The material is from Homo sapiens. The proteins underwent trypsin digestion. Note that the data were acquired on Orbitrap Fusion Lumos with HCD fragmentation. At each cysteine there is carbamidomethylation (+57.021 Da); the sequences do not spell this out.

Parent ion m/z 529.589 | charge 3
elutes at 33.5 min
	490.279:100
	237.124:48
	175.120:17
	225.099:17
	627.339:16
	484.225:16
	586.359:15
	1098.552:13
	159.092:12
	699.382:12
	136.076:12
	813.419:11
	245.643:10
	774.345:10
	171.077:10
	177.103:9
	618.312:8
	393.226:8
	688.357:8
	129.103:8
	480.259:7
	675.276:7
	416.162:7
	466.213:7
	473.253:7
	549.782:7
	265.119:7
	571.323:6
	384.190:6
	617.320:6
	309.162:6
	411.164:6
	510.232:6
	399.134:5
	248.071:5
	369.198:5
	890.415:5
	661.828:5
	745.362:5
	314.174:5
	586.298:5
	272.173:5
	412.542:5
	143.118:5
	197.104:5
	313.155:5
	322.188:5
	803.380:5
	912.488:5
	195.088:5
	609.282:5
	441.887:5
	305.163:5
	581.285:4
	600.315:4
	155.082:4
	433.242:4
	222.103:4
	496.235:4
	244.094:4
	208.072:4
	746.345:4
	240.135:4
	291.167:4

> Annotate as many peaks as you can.
| m/z | ion |
|---|---|
| 136.076 | immonium Y |
| 159.092 | immonium W |
| 175.120 | y1 |
| 195.088 | internal HG |
| 197.104 | internal SH-CO |
| 225.099 | internal SH |
| 237.124 | a2 |
| 245.643 | y4++ |
| 265.119 | b2 |
| 305.163 | y2-NH3 |
| 314.174 | y5++ |
| 322.188 | y2 |
| 393.226 | y3 |
| 411.164 | internal SHGE |
| 412.542 | y10+++ |
| 473.253 | y4-NH3 |
| 490.279 | y4 |
| 549.782 | y9++ |
| 618.312 | y10++ |
| 627.339 | y5 |
| 661.828 | y11++ |
| 675.276 | b6 |
| 746.345 | a7 |
| 774.345 | b7 |
| 813.419 | y6 |
| 912.488 | y7 |
| 1098.552 | y9 |

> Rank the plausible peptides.
TYSHGEVWHPAFR
Reliability: almost certain, 99%
Runners-up: none